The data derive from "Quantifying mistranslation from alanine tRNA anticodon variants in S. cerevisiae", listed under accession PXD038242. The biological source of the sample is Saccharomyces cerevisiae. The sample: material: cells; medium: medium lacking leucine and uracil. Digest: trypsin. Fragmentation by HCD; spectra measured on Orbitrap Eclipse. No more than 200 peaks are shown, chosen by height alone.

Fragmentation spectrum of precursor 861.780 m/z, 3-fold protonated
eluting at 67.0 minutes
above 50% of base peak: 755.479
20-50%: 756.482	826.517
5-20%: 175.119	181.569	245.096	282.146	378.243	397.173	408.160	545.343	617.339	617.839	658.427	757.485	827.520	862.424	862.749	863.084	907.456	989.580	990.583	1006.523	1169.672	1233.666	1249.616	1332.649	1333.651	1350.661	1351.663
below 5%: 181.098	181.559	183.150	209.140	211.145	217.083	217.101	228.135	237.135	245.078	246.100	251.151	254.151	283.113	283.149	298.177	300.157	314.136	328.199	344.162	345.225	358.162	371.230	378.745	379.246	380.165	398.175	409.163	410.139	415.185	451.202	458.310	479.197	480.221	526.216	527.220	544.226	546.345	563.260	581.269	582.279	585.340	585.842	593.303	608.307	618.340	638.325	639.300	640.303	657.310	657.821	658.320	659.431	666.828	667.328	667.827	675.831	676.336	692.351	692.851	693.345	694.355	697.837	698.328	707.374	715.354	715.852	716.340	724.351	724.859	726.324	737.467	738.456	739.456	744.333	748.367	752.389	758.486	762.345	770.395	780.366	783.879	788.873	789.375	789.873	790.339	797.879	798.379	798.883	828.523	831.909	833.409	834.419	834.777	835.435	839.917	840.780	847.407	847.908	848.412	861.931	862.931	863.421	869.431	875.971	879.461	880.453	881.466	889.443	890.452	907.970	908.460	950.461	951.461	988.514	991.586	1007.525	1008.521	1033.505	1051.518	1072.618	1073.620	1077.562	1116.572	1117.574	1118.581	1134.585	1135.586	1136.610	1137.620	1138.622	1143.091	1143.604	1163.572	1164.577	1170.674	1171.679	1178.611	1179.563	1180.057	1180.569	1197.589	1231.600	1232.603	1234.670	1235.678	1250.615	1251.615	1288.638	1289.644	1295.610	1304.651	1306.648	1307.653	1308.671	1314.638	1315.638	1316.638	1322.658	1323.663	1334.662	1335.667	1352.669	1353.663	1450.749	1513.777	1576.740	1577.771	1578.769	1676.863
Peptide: EK(ac)DELLHVQDTPM(ox)YAPISLK(ac)R
Conf.: probable, 90%
Mods: acetylation on K2, oxidation on M13 and acetylation on K20
Chemical formula: C114H183N29O37S
Monoisotopic mass: 2582.3050 Da
Intensity explained: 78%
Bond coverage: 19 of 20
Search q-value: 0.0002
Taxon: Saccharomyces cerevisiae
Measured neutral mass: 2582.318 Da
Residues the ladder does not order: E1-K2
Ion assignments:
175.119 y1 +R
345.225 y2 +K(ac)
458.310 y3 +L
545.343 y4 +S
658.427 y5 +I
755.479 y6 +P
378.243 y6 2+
826.517 y7 +A
989.580 y8 +Y
1136.610 y9 +M(ox)
1233.666 y10 +P
617.339 y10 2+
1676.863 y14
300.157 b2 +EK(ac)
415.185 b3 +D
544.226 b4 +E
657.310 b5 +L
770.395 b6 +L
907.456 b7 +H
1006.523 b8 +V
1134.585 b9 +Q
1249.616 b10 +D
1350.661 b11 +T
675.831 b11 2+
797.879 b13 2+ +PM(ox)
328.199 y2-NH3
737.467 y6-H2O
738.456 y6-NH3
1072.618 y9-CH4SO
1169.672 y10-CH4SO
585.340 y10-CH4SO 2+
282.146 b2-H2O
397.173 b3-H2O
526.216 b4-H2O
639.300 b5-H2O
752.389 b6-H2O
889.443 b7-H2O
988.514 b8-H2O
1116.572 b9-H2O
1231.600 b10-H2O
1332.649 b11-H2O
666.828 b11-H2O 2+
715.354 b12-H2O 2+
1576.740 b13-H2O
788.873 b13-H2O 2+
879.461 a7
1322.658 a11
183.150 int(PI-CO)
209.140 int(HV-CO)
211.145 int(PI)
217.083 int(DT)
217.101 int(PM(ox)-CO)
228.135 int(VQ)
237.135 int(HV)
245.078 int(DE)
245.096 int(PM(ox))
251.151 int(LH)
298.177 int(PIS)
314.136 int(DTP)
358.162 int(DEL)
371.230 int(SLK(ac))
408.160 int(PM(ox)Y)
479.197 int(PM(ox)YA)
480.221 int(HVQD)
246.100 int(PM(ox)) isotope
283.149 b2-H2O isotope
378.745 y6 2+ isotope
379.246 y6 2+ 2nd isotope
398.175 b3-H2O isotope
409.163 int(PM(ox)Y) isotope
527.220 b4-H2O isotope
546.345 y4 isotope
585.842 y10-CH4SO 2+ isotope
617.839 y10 2+ isotope
618.340 y10 2+ 2nd isotope
640.303 b5-H2O isotope
659.431 y5 isotope
667.328 b11-H2O 2+ isotope
667.827 b11-H2O 2+ 2nd isotope
676.336 b11 2+ isotope
715.852 b12-H2O 2+ isotope
739.456 y6-NH3 isotope
756.482 y6 isotope
757.485 y6 2nd isotope
758.486 y6 3rd isotope
789.375 b13-H2O 2+ isotope
789.873 b13-H2O 2+ 2nd isotope
798.379 b13 2+ isotope
798.883 b13 2+ 2nd isotope
827.520 y7 isotope
828.523 y7 2nd isotope
890.452 b7-H2O isotope
908.460 b7 isotope
990.583 y8 isotope
991.586 y8 2nd isotope
1007.525 b8 isotope
1008.521 b8 2nd isotope
1073.620 y9-CH4SO isotope
1117.574 b9-H2O isotope
1118.581 b9-H2O 2nd isotope
1135.586 b9 isotope
1137.620 y9 isotope
1138.622 y9 2nd isotope
1170.674 y10-CH4SO isotope
1171.679 y10-CH4SO 2nd isotope
1232.603 b10-H2O isotope
1234.670 y10 isotope
1235.678 y10 2nd isotope
1250.615 b10 isotope
1251.615 b10 2nd isotope
1323.663 a11 isotope
1333.651 b11-H2O isotope
1334.662 b11-H2O 2nd isotope
1335.667 b11-H2O 3rd isotope
1351.663 b11 isotope
1352.669 b11 2nd isotope
1353.663 b11 3rd isotope